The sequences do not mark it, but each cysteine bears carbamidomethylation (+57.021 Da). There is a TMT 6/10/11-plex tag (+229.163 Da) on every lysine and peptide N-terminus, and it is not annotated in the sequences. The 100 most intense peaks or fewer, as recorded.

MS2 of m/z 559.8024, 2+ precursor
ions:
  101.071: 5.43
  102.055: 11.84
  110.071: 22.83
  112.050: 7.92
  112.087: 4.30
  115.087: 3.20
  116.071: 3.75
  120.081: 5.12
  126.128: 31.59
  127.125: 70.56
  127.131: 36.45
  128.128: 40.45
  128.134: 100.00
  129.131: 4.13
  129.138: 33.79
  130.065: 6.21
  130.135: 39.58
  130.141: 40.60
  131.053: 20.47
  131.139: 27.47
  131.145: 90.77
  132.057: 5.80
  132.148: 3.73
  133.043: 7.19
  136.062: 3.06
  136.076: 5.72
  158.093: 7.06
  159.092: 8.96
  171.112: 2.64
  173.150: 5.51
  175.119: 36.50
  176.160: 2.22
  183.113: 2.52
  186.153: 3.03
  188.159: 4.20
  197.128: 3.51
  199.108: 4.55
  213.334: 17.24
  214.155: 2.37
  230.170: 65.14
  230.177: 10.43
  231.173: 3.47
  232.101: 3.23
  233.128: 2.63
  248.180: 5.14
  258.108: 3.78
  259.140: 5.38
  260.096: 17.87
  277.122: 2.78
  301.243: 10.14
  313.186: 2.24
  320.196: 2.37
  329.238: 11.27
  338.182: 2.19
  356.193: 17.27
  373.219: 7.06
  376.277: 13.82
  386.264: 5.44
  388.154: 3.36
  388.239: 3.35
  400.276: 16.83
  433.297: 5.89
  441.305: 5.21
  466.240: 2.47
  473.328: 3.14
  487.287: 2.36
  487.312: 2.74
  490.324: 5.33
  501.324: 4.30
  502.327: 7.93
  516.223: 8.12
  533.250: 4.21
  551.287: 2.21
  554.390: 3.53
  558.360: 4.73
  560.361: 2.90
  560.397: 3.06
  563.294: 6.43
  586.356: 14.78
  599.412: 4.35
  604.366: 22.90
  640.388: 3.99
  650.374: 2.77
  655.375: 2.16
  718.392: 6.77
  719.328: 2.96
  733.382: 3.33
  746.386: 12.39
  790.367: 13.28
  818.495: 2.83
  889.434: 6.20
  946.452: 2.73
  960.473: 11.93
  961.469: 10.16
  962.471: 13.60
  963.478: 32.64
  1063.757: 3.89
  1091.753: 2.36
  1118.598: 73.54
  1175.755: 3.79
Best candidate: VAWCPTR 90%
Molecular formula: C47[13C]4H80N13[15N]O12S; Bonds covered: 5 of 6; From protein: GATOR2 complex protein MIOS (MIOS, Q9NXC5); Residues: 273-279; Species: Homo sapiens; Precursor neutral mass: 1117.590 Da
Assigned peaks: 175.119 -> y1; 373.219 -> y3; 533.250 -> y4; 719.328 -> y5; 790.367 -> y6; 329.238 -> b1; 400.276 -> b2; 586.356 -> b3; 746.386 -> b4; 158.093 -> y1-NH3; 259.140 -> y2-NH3; 356.193 -> y3-NH3; 516.223 -> y4-NH3; 301.243 -> a1; 718.392 -> a4; 551.287 -> prec-NH3 2+; 1118.598 -> prec; 112.087 -> immonium R-NH3; 133.043 -> immonium C(cam); 159.092 -> immonium W; 230.170 -> tag ion; 126.128 -> reporter ion; 127.125 -> reporter ion; 127.131 -> reporter ion; 128.128 -> reporter ion; 128.134 -> reporter ion; 129.131 -> reporter ion; 129.138 -> reporter ion; 130.135 -> reporter ion; 130.141 -> reporter ion; 131.139 -> reporter ion; 131.145 -> reporter ion; 132.148 -> reporter ion isotope; 231.173 -> tag ion isotope

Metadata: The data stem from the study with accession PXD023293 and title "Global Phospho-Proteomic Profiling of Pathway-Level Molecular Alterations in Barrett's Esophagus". The sample was taken from Homo sapiens. Recorded for this sample: material: esophageal biopsy; multiplexed: Barrett's esophagus, paired adjacent normal and non-Barrett's control biopsies. Digestion of the proteins employed trypsin. The instrument was Q Exactive HF-X. Where isotope peaks gave a fragment's charge, it was converted to its singly charged m/z.